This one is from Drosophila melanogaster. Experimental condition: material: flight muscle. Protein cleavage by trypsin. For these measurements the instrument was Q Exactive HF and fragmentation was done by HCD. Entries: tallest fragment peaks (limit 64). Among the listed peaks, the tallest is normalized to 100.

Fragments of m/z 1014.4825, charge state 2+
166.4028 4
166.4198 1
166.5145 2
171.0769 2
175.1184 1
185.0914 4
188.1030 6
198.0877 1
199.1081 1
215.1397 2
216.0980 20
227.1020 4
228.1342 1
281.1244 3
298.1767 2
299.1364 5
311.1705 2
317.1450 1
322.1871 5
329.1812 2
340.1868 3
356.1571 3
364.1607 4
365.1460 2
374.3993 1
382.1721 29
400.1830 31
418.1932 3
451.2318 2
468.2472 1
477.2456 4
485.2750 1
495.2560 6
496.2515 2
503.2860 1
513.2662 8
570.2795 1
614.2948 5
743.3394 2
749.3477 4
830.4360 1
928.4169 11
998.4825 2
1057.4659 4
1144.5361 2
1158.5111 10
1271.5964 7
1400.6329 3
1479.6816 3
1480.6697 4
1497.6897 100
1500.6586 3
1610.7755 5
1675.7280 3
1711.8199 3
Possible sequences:
1. NTTTIPELTEGQEYEFR	high
Modifications: none
Formula: C88H134N22O33
Calculated mass: 2026.9484 Da
Error: +1.0 ppm
Intensity explained: 74%
Backbone bonds with an ion: 14 of 16
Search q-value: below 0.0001
Source protein: Bent, isoform F (bt, D1YSG0)
Protein positions: 5821-5837
Protein's organism: Drosophila melanogaster
Measured neutral mass: 2026.950 Da
Annotated peaks:
166.4028 4 unassigned
166.4198 1 unassigned
166.5145 2 unassigned
171.0769 2 unassigned
175.1184 1 y1
185.0914 4 unassigned
188.1030 6 a2
198.0877 1 b2-H2O
199.1081 1 internal PE-CO
215.1397 2 internal TI
216.0980 20 b2
227.1020 4 internal PE
228.1342 1 unassigned
281.1244 3 unassigned
298.1767 2 unassigned
299.1364 5 b3-H2O
311.1705 2 unassigned
317.1450 1 b3
322.1871 5 y2
329.1812 2 unassigned
340.1868 3 internal IPE
356.1571 3 unassigned
364.1607 4 unassigned
365.1460 2 unassigned
374.3993 1 unassigned
382.1721 29 unassigned
400.1830 31 b4-H2O
418.1932 3 b4
451.2318 2 y3
468.2472 1 unassigned
477.2456 4 unassigned
485.2750 1 unassigned
495.2560 6 unassigned
496.2515 2 unassigned
503.2860 1 unassigned
513.2662 8 b5-H2O
570.2795 1 internal PELTE
614.2948 5 y4
743.3394 2 y5
749.3477 4 y12++
830.4360 1 unassigned
928.4169 11 y7
998.4825 2 unassigned
1057.4659 4 y8
1144.5361 2 unassigned
1158.5111 10 y9
1271.5964 7 y10
1400.6329 3 y11
1479.6816 3 y12-H2O
1480.6697 4 y12-NH3
1497.6897 100 y12
1500.6586 3 unassigned
1610.7755 5 y13
1675.7280 3 unassigned
1711.8199 3 y14